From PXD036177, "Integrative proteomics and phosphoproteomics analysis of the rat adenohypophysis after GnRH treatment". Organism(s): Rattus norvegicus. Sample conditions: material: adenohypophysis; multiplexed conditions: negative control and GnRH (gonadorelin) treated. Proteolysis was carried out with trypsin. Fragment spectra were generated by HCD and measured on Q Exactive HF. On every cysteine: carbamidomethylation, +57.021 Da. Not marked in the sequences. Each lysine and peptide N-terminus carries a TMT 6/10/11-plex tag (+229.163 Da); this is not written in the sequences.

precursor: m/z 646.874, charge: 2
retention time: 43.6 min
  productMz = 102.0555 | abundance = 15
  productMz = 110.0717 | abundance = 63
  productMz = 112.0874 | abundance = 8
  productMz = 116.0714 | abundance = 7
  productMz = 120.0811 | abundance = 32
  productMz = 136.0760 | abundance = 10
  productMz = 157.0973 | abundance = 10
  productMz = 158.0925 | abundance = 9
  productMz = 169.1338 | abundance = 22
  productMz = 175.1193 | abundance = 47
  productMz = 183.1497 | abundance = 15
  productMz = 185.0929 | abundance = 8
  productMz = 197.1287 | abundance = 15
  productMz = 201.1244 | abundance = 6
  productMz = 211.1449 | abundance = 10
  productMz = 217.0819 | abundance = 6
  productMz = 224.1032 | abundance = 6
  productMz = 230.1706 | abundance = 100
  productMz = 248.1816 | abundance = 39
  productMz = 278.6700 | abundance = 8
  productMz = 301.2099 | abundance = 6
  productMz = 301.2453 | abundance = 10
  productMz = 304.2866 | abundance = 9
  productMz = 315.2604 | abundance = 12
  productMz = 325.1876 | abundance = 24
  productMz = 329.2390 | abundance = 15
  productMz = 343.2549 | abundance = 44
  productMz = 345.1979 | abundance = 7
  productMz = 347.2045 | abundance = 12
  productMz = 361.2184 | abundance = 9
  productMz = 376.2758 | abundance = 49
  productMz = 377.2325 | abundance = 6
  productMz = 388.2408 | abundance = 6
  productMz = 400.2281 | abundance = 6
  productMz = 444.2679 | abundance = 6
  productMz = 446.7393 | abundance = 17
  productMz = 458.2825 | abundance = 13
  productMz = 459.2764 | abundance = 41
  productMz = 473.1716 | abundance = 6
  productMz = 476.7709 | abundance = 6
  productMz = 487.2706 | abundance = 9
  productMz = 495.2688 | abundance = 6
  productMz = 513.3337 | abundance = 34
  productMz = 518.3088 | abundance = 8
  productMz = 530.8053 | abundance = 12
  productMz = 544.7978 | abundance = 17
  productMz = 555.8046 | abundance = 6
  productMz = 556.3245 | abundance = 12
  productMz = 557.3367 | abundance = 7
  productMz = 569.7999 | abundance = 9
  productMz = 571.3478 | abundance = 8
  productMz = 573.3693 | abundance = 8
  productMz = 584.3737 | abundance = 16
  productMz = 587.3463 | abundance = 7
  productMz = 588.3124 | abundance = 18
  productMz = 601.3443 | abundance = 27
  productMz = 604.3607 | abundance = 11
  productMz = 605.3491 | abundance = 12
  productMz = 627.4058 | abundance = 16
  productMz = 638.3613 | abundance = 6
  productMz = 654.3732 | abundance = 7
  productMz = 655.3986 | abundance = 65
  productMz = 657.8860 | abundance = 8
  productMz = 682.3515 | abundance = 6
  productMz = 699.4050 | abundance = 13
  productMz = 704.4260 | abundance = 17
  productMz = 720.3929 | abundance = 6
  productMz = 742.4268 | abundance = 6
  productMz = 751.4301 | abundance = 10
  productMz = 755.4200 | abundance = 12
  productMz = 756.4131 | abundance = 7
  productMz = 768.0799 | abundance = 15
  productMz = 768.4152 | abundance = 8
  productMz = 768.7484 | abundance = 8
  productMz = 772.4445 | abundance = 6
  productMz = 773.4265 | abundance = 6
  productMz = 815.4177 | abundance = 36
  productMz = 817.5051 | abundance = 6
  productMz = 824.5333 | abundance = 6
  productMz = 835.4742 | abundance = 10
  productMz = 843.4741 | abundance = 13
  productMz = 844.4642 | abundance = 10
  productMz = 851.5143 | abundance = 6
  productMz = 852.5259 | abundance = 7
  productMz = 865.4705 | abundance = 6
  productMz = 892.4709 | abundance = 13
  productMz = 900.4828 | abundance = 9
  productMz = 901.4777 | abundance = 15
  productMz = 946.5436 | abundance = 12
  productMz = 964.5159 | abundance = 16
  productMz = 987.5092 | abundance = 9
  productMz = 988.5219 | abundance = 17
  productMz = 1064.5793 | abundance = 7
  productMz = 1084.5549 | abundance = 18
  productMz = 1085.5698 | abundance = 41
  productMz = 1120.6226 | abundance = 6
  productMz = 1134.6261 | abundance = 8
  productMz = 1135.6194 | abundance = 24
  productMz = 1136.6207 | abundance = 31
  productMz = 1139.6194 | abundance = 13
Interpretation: VEFVIETAR
Match confidence: 90%
Explained intensity: 23%
Bond coverage: 7 of 8
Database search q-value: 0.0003
Protein: Interferon regulatory factor 2 binding protein 2 (Irf2bp2, A0A8I5ZR43)
Taxon: Rattus norvegicus
Neutral mass: 1291.733 Da
Assigned peaks: 175.1193 is y1 | 347.2045 is y3 | 835.4742 is y7 | 964.5159 is y8 | 329.2390 is b1 | 458.2825 is b2 | 605.3491 is b3 | 704.4260 is b4 | 817.5051 is b5 | 946.5436 is b6 | 158.0925 is y1-NH3 | 587.3463 is b3-H2O | 301.2453 is a1 | 638.3613 is precursor-NH3^2 | 102.0555 is imm(E) | 112.0874 is imm(R-NH3) | 120.0811 is imm(F) | 230.1706 is whole tag